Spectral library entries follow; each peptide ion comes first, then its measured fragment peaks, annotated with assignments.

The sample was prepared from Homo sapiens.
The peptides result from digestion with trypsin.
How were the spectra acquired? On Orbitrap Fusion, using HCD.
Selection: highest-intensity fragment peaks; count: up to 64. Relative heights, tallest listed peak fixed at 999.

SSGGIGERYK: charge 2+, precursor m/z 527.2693
(120.081 66)  (123.047 27)  (129.066 154)  (129.102 96)(y1-H2O)  (130.086 47)(y1-NH3)
(136.076 140)(Imm-Y)  (143.118 37)  (145.097 27)  (147.076 421)(a2)  (147.113 77)(y1)
(157.061 132)(b2-H2O)  (164.629 24)  (169.062 30)(internal-GE-H2O)  (175.071 280)(b2)  (179.019 25)
(187.072 41)(internal-GE)  (192.458 24)  (202.082 43)(internal-SGG)  (207.112 68)  (214.082 152)(b3-H2O)
(226.082 24)  (235.108 27)  (243.108 27)  (271.103 45)(b4-H2O)  (287.171 81)
(289.114 325)(b4)  (310.177 34)(y2)  (326.673 38)(y5 2+)  (356.194 35)  (374.204 176)
(383.217 79)(y6 2+)  (411.725 85)(y7 2+)  (426.423 24)  (440.237 407)(y8 2+)  (466.277 78)(y3)
(474.748 31)(y9-H2O 2+)  (483.753 317)(y9 2+)  (500.742 73)  (509.261 29)  (509.751 28)
(515.221 74)  (518.263 53)(prec-H2O 2+)  (524.245 83)  (595.320 107)(y4)  (634.329 39)(y5-H2O)
(635.319 86)(y5-NH3)  (652.342 999)(y5)  (659.317 27)  (707.318 78)  (751.368 29)
(765.426 154)(y6)  (779.589 28)  (820.403 76)  (822.448 230)(y7)  (862.442 36)(y8-NH3)
(879.468 697)(y8)  (879.571 53)  (966.496 76)(y9)  (1063.004 37)
ID confidence: almost certain

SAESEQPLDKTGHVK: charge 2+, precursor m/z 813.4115
(120.417 41)  (131.082 112)(a2)  (147.113 50)(y1)  (151.697 39)  (159.076 257)(b2)
(174.976 39)  (199.071 69)(internal-ES-H2O)  (201.086 45)(internal-AE)  (217.082 76)(internal-ES)  (235.270 44)
(246.181 76)(y2)  (288.119 223)(b3)  (290.274 38)  (328.114 82)  (345.140 51)(internal-SEQ)
(357.140 75)(b4-H2O)  (375.151 38)(b4)  (381.976 34)  (382.654 45)  (406.510 40)
(430.468 36)  (440.261 83)(y4)  (476.780 39)  (486.184 129)(b5-H2O)  (497.785 44)(y9 2+)
(504.194 100)(b5)  (521.222 60)  (541.309 50)(y5)  (552.813 110)(y10-H2O 2+)  (553.304 101)(y10-NH3 2+)
(604.648 40)  (614.241 42)(b6-H2O)  (632.250 66)(b6)  (661.350 46)(y12-NH3 2+)  (669.405 141)(y6)
(669.856 130)(y12 2+)  (690.819 92)(b13 2+)  (699.037 53)  (712.287 47)(b7-NH3)  (713.624 40)
(720.779 48)  (726.282 44)  (726.355 61)  (734.377 104)(y13 2+)  (740.856 45)
(749.389 43)  (781.304 38)  (784.429 93)(y7)  (804.407 71)(prec-H2O 2+)  (804.901 104)(prec-NH3 2+)
(848.458 44)  (976.558 93)(y9-H2O)  (994.567 999)(y9)  (1104.609 55)(y10-H2O)  (1105.598 141)(y10-NH3)
(1122.632 104)(y10)  (1124.494 70)  (1233.673 54)(y11-H2O)  (1251.676 50)(y11)  (1338.696 75)(y12)
(1446.855 61)  (1530.528 69)  (1552.745 55)
ID confidence: almost certain